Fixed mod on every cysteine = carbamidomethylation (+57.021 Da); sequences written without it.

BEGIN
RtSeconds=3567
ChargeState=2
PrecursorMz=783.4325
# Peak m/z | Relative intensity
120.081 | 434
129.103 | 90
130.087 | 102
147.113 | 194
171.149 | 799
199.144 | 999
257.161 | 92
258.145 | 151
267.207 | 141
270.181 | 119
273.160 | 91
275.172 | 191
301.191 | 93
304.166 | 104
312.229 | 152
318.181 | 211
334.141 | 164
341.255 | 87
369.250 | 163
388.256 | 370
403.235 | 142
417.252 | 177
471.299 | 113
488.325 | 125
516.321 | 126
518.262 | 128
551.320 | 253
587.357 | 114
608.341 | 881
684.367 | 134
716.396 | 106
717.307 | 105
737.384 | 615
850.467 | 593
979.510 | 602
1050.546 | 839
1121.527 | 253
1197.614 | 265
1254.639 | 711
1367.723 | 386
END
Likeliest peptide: VVLGFAELEGYLQK - 0.99
Modifications: none
Monoisotopic mass: 1564.8501 Da
Precursor error: +0.2 ppm
Matched intensity: 88%
Observed mass: 1564.850 Da
Order taken from the database: none
Labelled peaks: imm F (120.081); y1-H2O (129.103); y1-NH3 (130.087); y1 (147.113); a2 (171.149); b2 (199.144); y2-H2O (257.161); y2-NH3 (258.145); int VLG (270.181); y2 (275.172); b3 (312.229); int LGF (318.181); a4 (341.255); b4 (369.250); y3 (388.256); int VLGF (417.252); a5 (488.325); b5 (516.321); y4 (551.320); b6 (587.357); y5 (608.341); y12^2+ (684.367); b7 (716.396); y6 (737.384); y7 (850.467); y8 (979.510); y9 (1050.546); y10 (1197.614); y11 (1254.639); y12 (1367.723)

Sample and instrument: Derived from Homo sapiens. MS2 fragmentation method: HCD.